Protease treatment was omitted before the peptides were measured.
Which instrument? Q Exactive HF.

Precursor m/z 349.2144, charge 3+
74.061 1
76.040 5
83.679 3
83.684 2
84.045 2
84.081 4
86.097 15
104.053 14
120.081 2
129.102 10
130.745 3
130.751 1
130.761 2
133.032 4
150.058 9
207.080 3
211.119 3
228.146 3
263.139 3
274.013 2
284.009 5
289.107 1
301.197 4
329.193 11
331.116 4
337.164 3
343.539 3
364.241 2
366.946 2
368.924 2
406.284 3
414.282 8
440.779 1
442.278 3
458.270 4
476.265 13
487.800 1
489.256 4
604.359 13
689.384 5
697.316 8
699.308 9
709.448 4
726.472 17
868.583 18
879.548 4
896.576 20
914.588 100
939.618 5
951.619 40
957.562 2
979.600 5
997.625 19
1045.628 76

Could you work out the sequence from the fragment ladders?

The 3+ precursor at m/z 349.2144 corresponds to a neutral mass of 1044.621 Da.

y ions in order from the C-terminus, measured from water plus a proton (19.018):
y1 150.058: +131.040 = M
y2 207.080: +57.022 = G
y4 476.265: +269.185 = tentatively L/I + R, order unknown
y5 604.359: +128.094 = K
From the last y ion to the whole peptide (MH+): 441.27 = an unread stretch

b series, read from the N-terminus, beginning at a proton (1.007):
b2 228.146: +227.139 = tentatively A + R, or L/I + N, or Q + V, order unknown
b3 329.193: +101.047 = T
b4 442.278: +113.085 = L/I
b6 726.472: +284.194 = tentatively K + R, order unknown
b8 896.576: +170.104 = tentatively A + V, or G + L/I, order unknown
The last b ion falls 131.04 short of MH+ minus water, which corresponds to M

Between the cleavages of b 726.472 and y 476.265, by the precursor mass: 156.10 = R
Between the cleavages of b 726.472 and y 207.080, by the precursor mass: 113.08 = L/I

What the steps support is [227.139]TLKRLGM; they leave the rest open. Read L as L or I.

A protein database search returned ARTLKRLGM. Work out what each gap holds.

227.139: AR, 227.138 by calculation
Peptide mass: 1044.623 Da (calculated).

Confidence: 99%
Annotation:
  74.061 imm(T)
  84.081 imm(K-NH3)
  86.097 imm(L/I)
  104.053 imm(M)
  150.058 y1
  207.080 y2
  211.119 b2-NH3
  228.146 b2
  301.197 a3
  329.193 b3
  343.539 parent-NH3+++
  414.282 a4
  442.278 b4
  476.265 y4
  487.800 y8++
  604.359 y5
  709.448 b6-NH3
  726.472 b6
  868.583 a8
  879.548 b8-NH3
  896.576 b8
  957.562 y8-NH3
  1045.628 parent